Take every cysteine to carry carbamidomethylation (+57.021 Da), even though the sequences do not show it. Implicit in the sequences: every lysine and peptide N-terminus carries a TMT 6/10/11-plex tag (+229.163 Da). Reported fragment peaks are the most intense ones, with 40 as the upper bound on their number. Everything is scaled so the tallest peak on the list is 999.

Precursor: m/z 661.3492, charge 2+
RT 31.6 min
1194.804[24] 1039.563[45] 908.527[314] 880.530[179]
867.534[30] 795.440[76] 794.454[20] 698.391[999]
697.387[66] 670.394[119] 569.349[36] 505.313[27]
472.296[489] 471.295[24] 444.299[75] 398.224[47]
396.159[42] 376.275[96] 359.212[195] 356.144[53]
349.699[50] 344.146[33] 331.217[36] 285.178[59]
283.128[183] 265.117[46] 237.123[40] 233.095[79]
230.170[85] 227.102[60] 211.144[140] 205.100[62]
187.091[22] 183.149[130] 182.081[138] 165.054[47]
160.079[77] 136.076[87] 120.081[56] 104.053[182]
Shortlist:
1. ELPEPLMTY | 0.99
PTMs: only the fixed ones | Molecular formula: C58[13C]4H97N10[15N]O18S | Intensity explained: 83% | Cleavages seen: 8 of 8 | From protein: Rho GTPase-activating protein 17 (ARHGAP17, A0A8V0Z535) | Neutral mass: 1320.684 Da | Peptide ends: one end was not made by the enzyme | Order not shown by the fragments: none
Peak labels: 182.08: y1; 283.13: y2; 359.21: b1; 472.30: b2; 569.35: b3; 698.39: b4; 795.44: b5; 908.53: b6; 1039.56: b7; 265.12: y2-H2O; 396.16: y3-H2O; 331.22: a1; 444.30: a2; 670.39: a4; 880.53: a6; 183.15: int. LP-CO; 205.10: int. MT-CO; 211.14: int. LP; 227.10: int. PE; 233.10: int. MT; 104.05: M immonium; 136.08: Y immonium; 230.17: cleaved tag

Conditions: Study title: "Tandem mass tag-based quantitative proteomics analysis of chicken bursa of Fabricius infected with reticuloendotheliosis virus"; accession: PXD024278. This sample is of Gallus gallus origin. Conditions of this sample: strain: specific-pathogen-free chicken; material: bursa of Fabricius; fraction: 5. The digest was prepared with trypsin. Note that the data were acquired on Q Exactive Plus with HCD fragmentation.